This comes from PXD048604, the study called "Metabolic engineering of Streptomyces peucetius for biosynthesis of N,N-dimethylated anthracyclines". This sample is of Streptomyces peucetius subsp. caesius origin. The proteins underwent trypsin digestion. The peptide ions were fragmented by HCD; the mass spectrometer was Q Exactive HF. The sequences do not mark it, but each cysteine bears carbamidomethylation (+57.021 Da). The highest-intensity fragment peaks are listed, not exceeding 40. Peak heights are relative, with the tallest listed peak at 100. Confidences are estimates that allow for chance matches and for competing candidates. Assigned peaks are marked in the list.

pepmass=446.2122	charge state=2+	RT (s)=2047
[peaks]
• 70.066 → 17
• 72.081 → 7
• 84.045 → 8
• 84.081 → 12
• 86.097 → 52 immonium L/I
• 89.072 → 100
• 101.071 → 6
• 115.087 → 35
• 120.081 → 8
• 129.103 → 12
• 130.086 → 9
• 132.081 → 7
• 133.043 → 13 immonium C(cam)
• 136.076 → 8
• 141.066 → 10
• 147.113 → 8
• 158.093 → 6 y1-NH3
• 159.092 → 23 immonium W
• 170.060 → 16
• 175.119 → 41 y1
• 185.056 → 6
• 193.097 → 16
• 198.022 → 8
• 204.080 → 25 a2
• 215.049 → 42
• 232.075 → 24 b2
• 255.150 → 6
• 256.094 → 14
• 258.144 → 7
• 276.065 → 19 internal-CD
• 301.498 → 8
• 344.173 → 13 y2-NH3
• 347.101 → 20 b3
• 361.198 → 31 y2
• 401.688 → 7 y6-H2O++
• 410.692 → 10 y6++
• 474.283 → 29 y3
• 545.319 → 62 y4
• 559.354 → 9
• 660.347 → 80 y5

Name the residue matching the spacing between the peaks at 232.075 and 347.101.
Measured gap 115.026 versus residue mass 115.027: a match to aspartate (D).

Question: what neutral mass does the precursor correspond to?
In daltons, 890.410, from (m/z − 1.00728) × 2.

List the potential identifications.
ACDALWR (99%)

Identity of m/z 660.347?
m/z 660.347 is assigned as y5, that is, the last 5 residues (DALWR), charge 1+.

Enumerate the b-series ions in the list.
b2 and b3.